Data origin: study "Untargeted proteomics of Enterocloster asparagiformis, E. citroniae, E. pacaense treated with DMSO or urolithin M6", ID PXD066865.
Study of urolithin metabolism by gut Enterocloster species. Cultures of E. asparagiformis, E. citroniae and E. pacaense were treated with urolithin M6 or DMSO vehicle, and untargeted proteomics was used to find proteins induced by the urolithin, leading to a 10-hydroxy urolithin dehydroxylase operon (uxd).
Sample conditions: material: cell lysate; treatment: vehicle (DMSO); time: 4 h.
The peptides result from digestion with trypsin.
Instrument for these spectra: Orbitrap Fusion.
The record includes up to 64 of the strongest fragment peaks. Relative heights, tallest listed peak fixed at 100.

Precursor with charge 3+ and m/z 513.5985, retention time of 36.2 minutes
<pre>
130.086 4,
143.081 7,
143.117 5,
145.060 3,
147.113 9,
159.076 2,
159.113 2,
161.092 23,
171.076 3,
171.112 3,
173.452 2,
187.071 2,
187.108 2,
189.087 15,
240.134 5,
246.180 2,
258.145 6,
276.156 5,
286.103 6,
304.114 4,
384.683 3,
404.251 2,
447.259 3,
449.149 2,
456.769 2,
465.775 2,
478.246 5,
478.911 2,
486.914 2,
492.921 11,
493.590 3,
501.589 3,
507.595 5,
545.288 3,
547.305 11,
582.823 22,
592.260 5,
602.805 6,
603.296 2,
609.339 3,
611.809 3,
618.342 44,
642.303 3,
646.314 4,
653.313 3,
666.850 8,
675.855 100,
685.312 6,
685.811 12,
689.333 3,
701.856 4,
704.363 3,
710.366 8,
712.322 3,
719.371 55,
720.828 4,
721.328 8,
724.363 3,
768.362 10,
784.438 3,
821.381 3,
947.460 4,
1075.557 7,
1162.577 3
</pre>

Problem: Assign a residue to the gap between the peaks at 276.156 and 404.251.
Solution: The residue matching the gap of 128.095 is lysine (K), residue mass 128.095.

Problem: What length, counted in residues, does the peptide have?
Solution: It has 13 residues.

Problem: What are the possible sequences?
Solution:
- TSDAAYREQLKEK | 99%

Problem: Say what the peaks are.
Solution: y1-NH3 (130.086) | internal AA (143.081) | y1 (147.113) | internal DA-CO (159.076) | a2 (161.092) | b2-H2O (171.076) | internal DA (187.071) | b2 (189.087) | y2-H2O (258.145) | y2 (276.156) | b3-H2O (286.103) | b3 (304.114) | y3 (404.251) | y7-H2O++ (456.769) | y7++ (465.775) | precursor-H2O+++ (507.595) | y8++ (547.305) | y9++ (582.823) | y10-H2O++ (609.339) | y10++ (618.342) | y11-H2O++ (666.850) | y11++ (675.855) | y12-H2O++ (710.366) | y12++ (719.371)